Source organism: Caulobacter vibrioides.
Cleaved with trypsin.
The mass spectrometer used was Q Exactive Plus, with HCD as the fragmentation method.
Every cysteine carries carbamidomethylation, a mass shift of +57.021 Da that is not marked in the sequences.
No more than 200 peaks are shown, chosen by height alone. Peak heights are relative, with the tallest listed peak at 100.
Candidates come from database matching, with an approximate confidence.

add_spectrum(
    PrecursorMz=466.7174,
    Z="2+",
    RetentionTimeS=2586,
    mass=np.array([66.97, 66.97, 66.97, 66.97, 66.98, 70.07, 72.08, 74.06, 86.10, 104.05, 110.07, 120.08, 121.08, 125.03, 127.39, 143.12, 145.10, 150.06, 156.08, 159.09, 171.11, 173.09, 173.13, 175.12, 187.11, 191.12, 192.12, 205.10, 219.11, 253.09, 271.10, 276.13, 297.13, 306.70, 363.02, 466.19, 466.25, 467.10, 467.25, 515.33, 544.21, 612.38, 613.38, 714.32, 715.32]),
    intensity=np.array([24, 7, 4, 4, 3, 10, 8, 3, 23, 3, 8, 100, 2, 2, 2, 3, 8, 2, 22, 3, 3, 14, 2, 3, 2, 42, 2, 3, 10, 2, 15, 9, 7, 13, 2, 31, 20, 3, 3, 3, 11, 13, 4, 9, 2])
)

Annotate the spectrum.
156.08	y1 +H
271.10	y2 +D
544.21	y4 +SW
714.32	y6 +GL
219.11	b2 +AF
276.13	b3 +G
253.09	y2-H2O
191.12	a2
143.12	int GL-CO
171.11	int GL
205.10	int FG
86.10	immonium L/I
110.07	immonium H
120.08	immonium F
159.09	immonium W
121.08	immonium F isotope
192.12	a2 isotope
715.32	y6 isotope

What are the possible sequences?
AFGLSWDH (0.98)

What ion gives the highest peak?
Ion: immonium F. m/z: 120.08. Corresponds to the immonium ion of phenylalanine.

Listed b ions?
b2 and b3.

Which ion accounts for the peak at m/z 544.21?
Peak m/z 544.21 -> y4: the last 4 residues (SWDH), charge 1+.

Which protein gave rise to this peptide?
Methionine--tRNA ligase (metG, B8H5U4), residues 84 to 91.